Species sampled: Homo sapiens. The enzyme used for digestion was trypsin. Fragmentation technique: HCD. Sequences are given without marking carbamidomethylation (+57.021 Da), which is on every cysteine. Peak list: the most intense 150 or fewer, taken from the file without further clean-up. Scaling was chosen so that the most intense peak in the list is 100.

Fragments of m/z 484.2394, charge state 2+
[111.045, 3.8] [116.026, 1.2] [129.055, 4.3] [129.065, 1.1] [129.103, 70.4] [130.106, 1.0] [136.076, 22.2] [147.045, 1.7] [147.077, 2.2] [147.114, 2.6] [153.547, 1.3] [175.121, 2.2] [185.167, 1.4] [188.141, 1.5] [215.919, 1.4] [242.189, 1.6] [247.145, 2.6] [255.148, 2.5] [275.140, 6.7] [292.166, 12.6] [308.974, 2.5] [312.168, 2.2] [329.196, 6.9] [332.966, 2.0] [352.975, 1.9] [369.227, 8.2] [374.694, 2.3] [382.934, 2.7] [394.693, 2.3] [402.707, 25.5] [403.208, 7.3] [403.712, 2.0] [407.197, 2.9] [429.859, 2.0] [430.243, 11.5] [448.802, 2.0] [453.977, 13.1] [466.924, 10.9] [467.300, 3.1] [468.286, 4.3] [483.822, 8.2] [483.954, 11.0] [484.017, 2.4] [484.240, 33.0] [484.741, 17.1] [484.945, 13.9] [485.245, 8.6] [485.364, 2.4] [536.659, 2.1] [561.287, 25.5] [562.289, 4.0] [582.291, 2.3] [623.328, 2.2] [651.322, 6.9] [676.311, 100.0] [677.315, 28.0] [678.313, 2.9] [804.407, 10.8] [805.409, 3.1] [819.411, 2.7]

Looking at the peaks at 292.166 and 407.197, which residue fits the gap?
The gap equals 115.031 and corresponds to aspartate (D), which has a residue mass of 115.027.

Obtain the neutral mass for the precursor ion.
Mass (neutral) 966.464 Da, computed as (m/z − 1.00728) × 2.

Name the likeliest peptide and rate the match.
YKDMTGPR
Estimated confidence: high
Other possibilities: none

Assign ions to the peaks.
175.121: y1; 329.196: y3; 430.243: y4; 561.287: y5; 676.311: y6; 804.407: y7; 402.707: y7²⁺; 292.166: b2; 407.197: b3; 255.148: y2-NH3; 312.168: y3-NH3; 275.140: b2-NH3; 484.240: precursor²⁺; 136.076: imm(Y); 403.208: y7²⁺+i; 403.712: y7²⁺+2i; 484.741: precursor²⁺+i; 485.245: precursor²⁺+2i; 562.289: y5+i; 677.315: y6+i; 678.313: y6+2i; 805.409: y7+i

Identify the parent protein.
Neurotrophin receptor-interacting factor homolog (ZNF274, Q96GC6), residues 169 to 176.

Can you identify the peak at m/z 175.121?
The peak at m/z 175.121 is assigned to y1, which represents the last residue (R), charge 1+.